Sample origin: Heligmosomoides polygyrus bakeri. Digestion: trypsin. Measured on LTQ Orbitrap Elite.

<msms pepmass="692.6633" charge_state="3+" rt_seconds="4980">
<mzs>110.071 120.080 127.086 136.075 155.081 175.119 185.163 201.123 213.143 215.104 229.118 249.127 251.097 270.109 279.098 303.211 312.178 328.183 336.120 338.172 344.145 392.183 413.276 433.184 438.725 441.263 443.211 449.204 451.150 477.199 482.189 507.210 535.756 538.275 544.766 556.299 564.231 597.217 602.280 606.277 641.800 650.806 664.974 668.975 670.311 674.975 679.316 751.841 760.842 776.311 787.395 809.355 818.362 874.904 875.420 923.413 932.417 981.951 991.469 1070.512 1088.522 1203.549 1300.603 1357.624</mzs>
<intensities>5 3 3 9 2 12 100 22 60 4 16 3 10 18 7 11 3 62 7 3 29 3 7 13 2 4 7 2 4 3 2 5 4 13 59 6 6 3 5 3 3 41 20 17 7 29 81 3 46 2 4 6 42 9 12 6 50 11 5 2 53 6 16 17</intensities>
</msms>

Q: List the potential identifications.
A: IVDIDYGPDPDDTLDEKR [99%]

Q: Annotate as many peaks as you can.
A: 175.12 y1 | 303.21 y2 | 438.73 y7++ | 991.47 y8 | 1088.52 y9 | 544.77 y9++ | 1203.55 y10 | 602.28 y10++ | 1300.60 y11 | 650.81 y11++ | 1357.62 y12 | 679.32 y12++ | 760.84 y13++ | 818.36 y14++ | 874.90 y15++ | 932.42 y16++ | 981.95 y17++ | 328.18 b3 | 556.30 b5 | 1070.51 y9-H2O | 535.76 y9-H2O++ | 641.80 y11-H2O++ | 670.31 y12-H2O++ | 751.84 y13-H2O++ | 809.36 y14-H2O++ | 923.41 y16-H2O++ | 185.16 a2 | 127.09 GP-CO internal | 155.08 GP internal | 201.12 DI-CO internal | 215.10 VD internal | 229.12 DI internal | 270.11 GPD internal | 279.10 DY internal | 336.12 DYG internal | 344.15 DID internal | 392.18 IDY internal | 443.21 VDID internal | 449.20 IDYG internal | 507.21 DIDY internal | 136.08 immonium Y

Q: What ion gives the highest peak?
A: At m/z 185.163: a2, corresponding to the first 2 residues (IV), charge 1+, minus CO.